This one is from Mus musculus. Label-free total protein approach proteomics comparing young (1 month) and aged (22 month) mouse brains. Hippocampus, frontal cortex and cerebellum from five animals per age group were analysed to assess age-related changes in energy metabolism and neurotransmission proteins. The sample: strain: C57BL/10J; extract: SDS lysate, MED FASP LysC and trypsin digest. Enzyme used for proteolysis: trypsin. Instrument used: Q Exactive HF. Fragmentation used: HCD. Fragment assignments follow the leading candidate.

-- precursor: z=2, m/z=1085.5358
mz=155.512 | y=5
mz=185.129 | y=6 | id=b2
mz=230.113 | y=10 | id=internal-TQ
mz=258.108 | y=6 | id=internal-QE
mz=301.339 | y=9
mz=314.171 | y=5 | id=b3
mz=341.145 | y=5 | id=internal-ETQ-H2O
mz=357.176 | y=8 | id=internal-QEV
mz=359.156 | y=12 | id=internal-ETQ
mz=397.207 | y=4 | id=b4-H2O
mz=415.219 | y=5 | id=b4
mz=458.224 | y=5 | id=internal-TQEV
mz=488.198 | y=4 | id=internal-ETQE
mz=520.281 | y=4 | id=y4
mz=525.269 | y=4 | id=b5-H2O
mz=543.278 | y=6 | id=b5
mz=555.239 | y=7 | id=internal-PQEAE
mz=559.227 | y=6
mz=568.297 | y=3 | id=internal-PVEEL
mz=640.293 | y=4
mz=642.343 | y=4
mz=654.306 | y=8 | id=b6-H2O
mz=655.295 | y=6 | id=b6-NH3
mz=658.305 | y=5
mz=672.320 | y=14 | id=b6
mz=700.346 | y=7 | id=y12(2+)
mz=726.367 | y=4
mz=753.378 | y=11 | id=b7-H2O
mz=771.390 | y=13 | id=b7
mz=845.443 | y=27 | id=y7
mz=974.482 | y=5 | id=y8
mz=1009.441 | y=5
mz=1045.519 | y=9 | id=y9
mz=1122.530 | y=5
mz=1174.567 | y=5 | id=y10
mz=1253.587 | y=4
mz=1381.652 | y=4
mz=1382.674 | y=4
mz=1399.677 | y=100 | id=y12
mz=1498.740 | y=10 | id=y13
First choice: LAETQEVPQEAEPVEELMK 0.99
PTMs: none
Formula: C93H152N22O35S
Theoretical neutral mass: 2169.0511 Da
Precursor mass error: +2.7 ppm
Explained intensity: 84%
Cleavages seen: 11 of 18
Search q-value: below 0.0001
Species: Mus musculus
Observed mass: 2169.057 Da